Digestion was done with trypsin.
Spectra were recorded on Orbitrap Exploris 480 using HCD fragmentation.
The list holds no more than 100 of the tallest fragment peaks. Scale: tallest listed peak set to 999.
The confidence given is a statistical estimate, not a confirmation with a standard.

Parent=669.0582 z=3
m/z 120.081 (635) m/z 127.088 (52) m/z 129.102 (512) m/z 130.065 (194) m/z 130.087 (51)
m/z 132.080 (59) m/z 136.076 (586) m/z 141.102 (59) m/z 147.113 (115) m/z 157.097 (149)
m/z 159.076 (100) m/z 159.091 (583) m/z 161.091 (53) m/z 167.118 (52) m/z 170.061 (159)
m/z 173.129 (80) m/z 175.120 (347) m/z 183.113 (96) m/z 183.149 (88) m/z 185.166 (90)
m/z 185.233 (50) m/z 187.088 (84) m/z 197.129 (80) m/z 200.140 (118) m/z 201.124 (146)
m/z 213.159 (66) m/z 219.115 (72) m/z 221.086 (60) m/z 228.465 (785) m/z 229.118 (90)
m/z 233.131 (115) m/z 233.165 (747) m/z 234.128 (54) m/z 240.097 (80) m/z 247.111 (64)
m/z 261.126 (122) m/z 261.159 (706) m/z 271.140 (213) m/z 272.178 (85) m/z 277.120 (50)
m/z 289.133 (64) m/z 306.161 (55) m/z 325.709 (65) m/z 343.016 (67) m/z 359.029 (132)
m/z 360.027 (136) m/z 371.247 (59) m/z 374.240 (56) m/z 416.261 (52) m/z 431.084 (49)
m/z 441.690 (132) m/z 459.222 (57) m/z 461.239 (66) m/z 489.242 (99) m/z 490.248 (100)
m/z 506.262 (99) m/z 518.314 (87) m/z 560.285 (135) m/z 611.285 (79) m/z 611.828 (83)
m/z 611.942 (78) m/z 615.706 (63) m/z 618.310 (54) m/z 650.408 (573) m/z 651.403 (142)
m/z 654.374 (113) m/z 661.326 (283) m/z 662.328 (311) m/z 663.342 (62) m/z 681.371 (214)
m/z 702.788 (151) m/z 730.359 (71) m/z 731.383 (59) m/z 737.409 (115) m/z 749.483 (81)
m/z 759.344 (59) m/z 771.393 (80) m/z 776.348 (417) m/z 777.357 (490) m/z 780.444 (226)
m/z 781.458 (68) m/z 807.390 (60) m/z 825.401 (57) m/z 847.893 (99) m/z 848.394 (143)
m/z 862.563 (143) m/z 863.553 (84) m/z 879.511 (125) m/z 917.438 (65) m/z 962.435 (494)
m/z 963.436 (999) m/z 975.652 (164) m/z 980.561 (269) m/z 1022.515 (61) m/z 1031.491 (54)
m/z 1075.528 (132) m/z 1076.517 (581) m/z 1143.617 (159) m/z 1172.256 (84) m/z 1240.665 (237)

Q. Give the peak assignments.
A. 147.113 -> y1 +K, 650.408 -> y5, 325.709 -> y5 2+, 749.483 -> y6 +V, 862.563 -> y7 +L, 975.652 -> y8 +I, 157.097 -> b2 +GV, 271.140 -> b3 +N, 917.438 -> b8, 1143.617 -> b10 +II, 130.087 -> y1-NH3, 129.102 -> a2, 120.081 -> imm F

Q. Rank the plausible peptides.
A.
  GVNLFEQEIILVPIHRK, probability 99%